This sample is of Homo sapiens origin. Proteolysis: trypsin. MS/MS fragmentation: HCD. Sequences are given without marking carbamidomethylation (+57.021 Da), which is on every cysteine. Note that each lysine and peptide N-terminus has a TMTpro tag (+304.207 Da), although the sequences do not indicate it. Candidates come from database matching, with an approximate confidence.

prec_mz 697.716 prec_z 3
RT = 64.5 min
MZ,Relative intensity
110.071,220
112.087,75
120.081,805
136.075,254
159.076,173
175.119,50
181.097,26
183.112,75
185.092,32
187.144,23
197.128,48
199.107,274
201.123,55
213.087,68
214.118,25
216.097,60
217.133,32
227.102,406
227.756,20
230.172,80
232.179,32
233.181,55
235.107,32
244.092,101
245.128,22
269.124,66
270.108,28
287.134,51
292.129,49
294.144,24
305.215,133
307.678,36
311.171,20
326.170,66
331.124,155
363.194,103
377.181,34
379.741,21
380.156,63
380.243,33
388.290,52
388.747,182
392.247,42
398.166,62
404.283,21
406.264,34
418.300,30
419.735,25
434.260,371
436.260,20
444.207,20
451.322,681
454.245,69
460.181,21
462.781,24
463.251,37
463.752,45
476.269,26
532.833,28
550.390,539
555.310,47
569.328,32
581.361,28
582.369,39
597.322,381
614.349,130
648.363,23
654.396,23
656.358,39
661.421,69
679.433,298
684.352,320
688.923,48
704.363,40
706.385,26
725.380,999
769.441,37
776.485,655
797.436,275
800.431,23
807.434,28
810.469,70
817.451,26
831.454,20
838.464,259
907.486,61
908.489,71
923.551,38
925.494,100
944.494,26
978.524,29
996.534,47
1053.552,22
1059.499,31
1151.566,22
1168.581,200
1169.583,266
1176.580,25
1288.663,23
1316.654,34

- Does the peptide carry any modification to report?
  No modification to report.

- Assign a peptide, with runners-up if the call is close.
  #1 EYQISAGDFPEVK - near certain

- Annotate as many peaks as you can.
  120.081: F immonium, 136.075: Y immonium, 159.076: SA internal, 183.112: IS-H2O internal, 199.107: PE-CO internal, 201.123: IS internal, 216.097: SAG internal, 217.133: FP-CO internal, 227.102: PE internal, 244.092: AGD internal, 245.128: FP internal, 292.129: YQ internal, 305.215: intact tag, 326.170: PEV internal, 331.124: SAGD internal, 379.741: y(4)-H2O++, 388.747: y(4)++, 406.264: a(1)+, 434.260: b(1)+, 451.322: y(1)+, 550.390: y(2)+, 569.328: a(2)+, 597.322: b(2)+, 661.421: y(3)-H2O+, 679.433: y(3)+, 725.380: b(3)+, 776.485: y(4)+, 810.469: a(4)+, 838.464: b(4)+, 907.486: b(5)-H2O+, 923.551: y(5)+, 925.494: b(5)+, 978.524: b(6)-H2O+, 996.534: b(6)+, 1053.552: b(7)+, 1151.566: b(8)-NH3+, 1168.581: b(8)+, 1169.583: b(8)+ isotope

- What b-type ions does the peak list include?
  b1, b2, b3, b4, b5, b6, b7 and b8.

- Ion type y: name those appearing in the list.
  y1, y2, y3, y4 and y5.